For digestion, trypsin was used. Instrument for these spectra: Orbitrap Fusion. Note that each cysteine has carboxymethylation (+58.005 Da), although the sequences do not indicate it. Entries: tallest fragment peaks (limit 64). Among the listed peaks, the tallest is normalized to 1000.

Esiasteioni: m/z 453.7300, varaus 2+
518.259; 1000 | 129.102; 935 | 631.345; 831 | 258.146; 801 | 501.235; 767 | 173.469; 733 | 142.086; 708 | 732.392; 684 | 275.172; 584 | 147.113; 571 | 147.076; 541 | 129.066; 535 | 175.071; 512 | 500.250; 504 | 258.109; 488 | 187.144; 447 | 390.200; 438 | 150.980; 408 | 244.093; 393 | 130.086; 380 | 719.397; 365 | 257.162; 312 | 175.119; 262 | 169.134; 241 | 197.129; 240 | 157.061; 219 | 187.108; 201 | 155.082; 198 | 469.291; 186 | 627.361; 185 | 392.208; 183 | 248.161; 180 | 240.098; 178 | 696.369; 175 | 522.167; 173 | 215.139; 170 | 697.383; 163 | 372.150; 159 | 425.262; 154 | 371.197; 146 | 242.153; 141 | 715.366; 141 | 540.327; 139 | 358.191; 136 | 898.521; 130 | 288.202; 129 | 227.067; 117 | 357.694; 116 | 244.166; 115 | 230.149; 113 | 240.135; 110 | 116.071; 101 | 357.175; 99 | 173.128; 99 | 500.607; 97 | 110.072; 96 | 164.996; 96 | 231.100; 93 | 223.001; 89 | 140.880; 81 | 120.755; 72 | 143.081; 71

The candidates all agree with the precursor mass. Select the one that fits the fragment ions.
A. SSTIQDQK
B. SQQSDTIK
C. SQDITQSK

Candidate A, SSTIQDQK. Count the b and y ions that match: 7 for A, 1 for B and 1 for C.

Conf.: 99%
Interpreted peaks: 147.113 [y1], 275.172 [y2], 390.200 [y3], 518.259 [y4], 631.345 [y5], 732.392 [y6], 175.071 [b2], 129.102 [y1-H2O], 130.086 [y1-NH3], 257.162 [y2-H2O], 258.146 [y2-NH3], 500.250 [y4-H2O], 501.235 [y4-NH3], 715.366 [y6-NH3], 357.694 [y6-H2O++], 358.191 [y6-NH3++], 157.061 [b2-H2O], 258.109 [b3-H2O], 371.197 [b4-H2O], 147.076 [a2], 187.144 [int(TI-CO)], 197.129 [int(TI-H2O)], 215.139 [int(TI)], 242.153 [int(IQ)], 244.093 [int(QD)], 372.150 [int(QDQ)]